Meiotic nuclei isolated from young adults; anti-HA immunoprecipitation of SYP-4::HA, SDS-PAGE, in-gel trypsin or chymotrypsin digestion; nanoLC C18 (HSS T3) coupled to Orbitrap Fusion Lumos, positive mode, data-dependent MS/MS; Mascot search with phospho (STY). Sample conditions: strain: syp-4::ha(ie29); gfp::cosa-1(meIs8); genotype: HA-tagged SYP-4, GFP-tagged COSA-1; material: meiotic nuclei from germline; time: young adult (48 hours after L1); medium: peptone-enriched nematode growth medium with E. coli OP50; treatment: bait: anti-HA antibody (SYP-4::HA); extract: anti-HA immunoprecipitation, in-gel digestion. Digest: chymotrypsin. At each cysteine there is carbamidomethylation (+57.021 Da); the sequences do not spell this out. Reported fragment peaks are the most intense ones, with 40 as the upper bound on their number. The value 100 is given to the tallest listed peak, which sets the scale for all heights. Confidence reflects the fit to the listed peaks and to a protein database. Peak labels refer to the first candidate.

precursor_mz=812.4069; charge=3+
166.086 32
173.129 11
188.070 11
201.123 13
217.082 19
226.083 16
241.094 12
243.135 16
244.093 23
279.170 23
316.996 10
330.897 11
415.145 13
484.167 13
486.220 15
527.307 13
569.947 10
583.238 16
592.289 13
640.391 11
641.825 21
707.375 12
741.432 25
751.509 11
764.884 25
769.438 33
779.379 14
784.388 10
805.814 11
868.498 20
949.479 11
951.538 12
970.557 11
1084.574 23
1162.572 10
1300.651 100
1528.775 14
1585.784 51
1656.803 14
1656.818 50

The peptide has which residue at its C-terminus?
F, phenylalanine.

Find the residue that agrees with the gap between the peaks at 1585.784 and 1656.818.
That is a gap of 71.034, so it matches alanine (A) (residue mass 71.037).

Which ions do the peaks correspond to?
166.086 is y1+, 279.170 is y2+, 527.307 is b4+, 640.391 is b5+, 769.438 is b6+, 868.498 is b7+, 1084.574 is b9+, 1300.651 is b11+, 707.375 is b12++, 1528.775 is b13+, 764.884 is b13++, 1585.784 is b14+, 1656.818 is b15+, 951.538 is b8-H2O+, 641.825 is b11-H2O++, 784.388 is b14-H2O++, 741.432 is a6+, 173.129 is internal VT-CO, 201.123 is internal VT, 217.082 is internal TD, 226.083 is internal EN-H2O, 243.135 is internal IE, 244.093 is internal EN

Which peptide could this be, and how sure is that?
RKQNIEVTDSEIDGAIENGSLF 0.99

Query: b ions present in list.
b4, b5, b6, b7, b9, b11, b12, b13, b14 and b15.